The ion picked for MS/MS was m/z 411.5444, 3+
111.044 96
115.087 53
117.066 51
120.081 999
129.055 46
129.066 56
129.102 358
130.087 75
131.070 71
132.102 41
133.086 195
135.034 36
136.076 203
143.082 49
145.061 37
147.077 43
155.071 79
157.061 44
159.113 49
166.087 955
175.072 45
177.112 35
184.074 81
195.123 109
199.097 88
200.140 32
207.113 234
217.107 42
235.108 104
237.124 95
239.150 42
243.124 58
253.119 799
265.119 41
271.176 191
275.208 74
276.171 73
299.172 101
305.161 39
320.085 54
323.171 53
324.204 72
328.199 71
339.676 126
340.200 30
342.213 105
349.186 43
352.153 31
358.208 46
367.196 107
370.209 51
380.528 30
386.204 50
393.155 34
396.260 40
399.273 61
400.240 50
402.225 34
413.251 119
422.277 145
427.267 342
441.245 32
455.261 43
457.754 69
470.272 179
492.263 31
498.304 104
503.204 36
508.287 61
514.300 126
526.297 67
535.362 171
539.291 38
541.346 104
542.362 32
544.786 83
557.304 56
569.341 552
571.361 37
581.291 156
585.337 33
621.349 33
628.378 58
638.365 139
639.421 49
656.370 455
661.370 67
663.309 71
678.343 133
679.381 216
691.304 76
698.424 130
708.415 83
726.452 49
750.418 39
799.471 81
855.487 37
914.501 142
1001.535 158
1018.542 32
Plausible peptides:
1. GSSSDTYLFKK | 99%
Mods: none
Intensity explained: 25%
Bonds covered: 8 of 10
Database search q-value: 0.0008
Protein match: RNA-binding protein 43 (RBM43, Q6ZSC3)
Taxon: Homo sapiens
Precursor neutral mass: 1231.611 Da
Ion assignments:
| m/z | ion |
|---|---|
| 275.208 | y2 |
| 422.277 | y3 |
| 535.362 | y4 |
| 698.424 | y5 |
| 799.471 | y6 |
| 400.240 | y6(2+) |
| 914.501 | y7 |
| 457.754 | y7(2+) |
| 1001.535 | y8 |
| 544.786 | y9(2+) |
| 145.061 | b2 |
| 129.102 | y1-H2O |
| 130.087 | y1-NH3 |
| 492.263 | y8-H2O(2+) |
| 117.066 | a2 |
| 120.081 | Imm-F |
| 136.076 | Imm-Y |
Probable second peptide in the scan: AAKAAGVSF, 2+, precursor 411.23. Ions: b2 143.082, y1 166.087, y2 253.119, b3 271.176, b4 342.213, b5 413.251, b6 470.272, b7 569.341, b8 656.370, y7 679.381, y8 750.418

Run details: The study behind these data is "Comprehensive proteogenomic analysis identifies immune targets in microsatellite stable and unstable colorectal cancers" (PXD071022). The sample comes from Homo sapiens. Sample details: material: primary tumor tissue (colon); clinical group: colorectal adenocarcinoma; extract: HLA class I peptides (W6/32 immunoprecipitation). The peptides went into the measurement without being digested by a protease. The instrument was Orbitrap Ascend.